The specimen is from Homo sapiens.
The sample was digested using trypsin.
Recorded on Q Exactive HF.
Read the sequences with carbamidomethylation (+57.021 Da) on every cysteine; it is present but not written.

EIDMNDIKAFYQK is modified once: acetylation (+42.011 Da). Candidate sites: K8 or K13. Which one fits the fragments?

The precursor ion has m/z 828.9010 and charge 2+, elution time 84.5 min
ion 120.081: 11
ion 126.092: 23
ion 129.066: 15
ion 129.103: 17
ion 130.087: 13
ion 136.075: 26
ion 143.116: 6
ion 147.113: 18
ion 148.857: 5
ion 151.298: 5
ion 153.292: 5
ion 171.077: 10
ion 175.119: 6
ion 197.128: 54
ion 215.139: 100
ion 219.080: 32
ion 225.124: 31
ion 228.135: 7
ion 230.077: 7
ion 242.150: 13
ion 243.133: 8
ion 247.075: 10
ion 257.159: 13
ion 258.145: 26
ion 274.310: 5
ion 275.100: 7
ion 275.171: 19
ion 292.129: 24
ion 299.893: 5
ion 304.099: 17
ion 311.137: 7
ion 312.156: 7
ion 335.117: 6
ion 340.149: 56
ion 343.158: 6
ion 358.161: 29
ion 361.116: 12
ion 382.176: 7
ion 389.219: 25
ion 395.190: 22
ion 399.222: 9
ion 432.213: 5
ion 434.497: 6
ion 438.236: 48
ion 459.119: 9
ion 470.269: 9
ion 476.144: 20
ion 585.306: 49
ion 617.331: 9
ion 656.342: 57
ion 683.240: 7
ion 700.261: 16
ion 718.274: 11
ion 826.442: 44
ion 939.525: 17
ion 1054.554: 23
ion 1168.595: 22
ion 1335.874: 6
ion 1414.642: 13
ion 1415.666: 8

Localization to K8 is in line with y3 at 438.236, y4 at 585.306 and y5 at 656.342; localization to K13 is not. The modification resides on K8; written in full, EIDMNDIK[+42.0106]AFYQK.

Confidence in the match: almost certain, 99%
Fragment ions: 120.081 [imm(F)], 126.092 [imm(K(ac)-NH3)], 129.103 [y1-H2O], 130.087 [y1-NH3], 136.075 [imm(Y)], 147.113 [y1], 215.139 [a2], 219.080 [internal DM-CO], 225.124 [b2-H2O], 230.077 [internal ND], 242.150 [internal K[+42.0106]A], 243.133 [b2], 247.075 [internal DM], 257.159 [y2-H2O], 258.145 [y2-NH3], 275.171 [y2], 292.129 [internal YQ], 311.137 [internal FY], 340.149 [b3-H2O], 358.161 [b3], 361.116 [internal DMN], 382.176 [internal AFY], 389.219 [internal K[+42.0106]AF], 399.222 [internal DIK[+42.0106]], 438.236 [y3], 470.269 [y7++], 476.144 [internal DMND], 585.306 [y4], 656.342 [y5], 700.261 [b6-H2O], 718.274 [b6], 826.442 [y6], 939.525 [y7], 1054.554 [y8], 1168.595 [y9], 1414.642 [y11]